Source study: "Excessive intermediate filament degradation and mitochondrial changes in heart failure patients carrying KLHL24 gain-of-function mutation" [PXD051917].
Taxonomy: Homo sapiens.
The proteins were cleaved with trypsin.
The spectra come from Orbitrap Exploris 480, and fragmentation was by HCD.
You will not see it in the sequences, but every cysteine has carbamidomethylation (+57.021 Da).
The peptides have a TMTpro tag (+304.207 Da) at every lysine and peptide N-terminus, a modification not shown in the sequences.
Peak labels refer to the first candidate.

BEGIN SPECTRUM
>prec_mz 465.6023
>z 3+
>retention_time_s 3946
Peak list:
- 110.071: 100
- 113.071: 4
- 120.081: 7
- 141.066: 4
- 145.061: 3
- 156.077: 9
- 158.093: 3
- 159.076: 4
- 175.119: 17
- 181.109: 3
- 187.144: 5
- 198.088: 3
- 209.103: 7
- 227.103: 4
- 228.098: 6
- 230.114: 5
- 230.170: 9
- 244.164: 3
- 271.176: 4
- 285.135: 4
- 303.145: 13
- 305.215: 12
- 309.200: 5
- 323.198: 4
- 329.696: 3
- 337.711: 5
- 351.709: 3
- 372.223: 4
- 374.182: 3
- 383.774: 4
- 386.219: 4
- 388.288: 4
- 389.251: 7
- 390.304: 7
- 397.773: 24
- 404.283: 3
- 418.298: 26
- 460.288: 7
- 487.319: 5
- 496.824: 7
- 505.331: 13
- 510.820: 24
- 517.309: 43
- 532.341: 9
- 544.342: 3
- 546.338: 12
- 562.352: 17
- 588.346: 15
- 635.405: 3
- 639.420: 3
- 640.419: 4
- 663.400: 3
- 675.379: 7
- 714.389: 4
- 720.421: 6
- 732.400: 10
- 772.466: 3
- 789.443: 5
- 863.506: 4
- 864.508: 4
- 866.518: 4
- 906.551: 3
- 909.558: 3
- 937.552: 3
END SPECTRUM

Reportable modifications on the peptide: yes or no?
No, none to report.

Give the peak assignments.
158.093 is y1-17, 175.119 is y1, 230.114 is GAT internal, 271.176 is y2-17, 305.215 is tag ion, 372.223 is y3-17, 389.251 is y3, 390.304 is a1, 418.298 is b1, 460.288 is y4, 487.319 is b2-18, 505.331 is b2, 517.309 is y5, 544.342 is b3-18, 562.352 is b3, 588.346 is y6, 635.405 is a4, 663.400 is b4, 675.379 is y7, 714.389 is y8-18, 720.421 is b5, 732.400 is y8, 789.443 is b6-18

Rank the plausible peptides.
LSGTGSAGATIR
Confidence: secure, 99%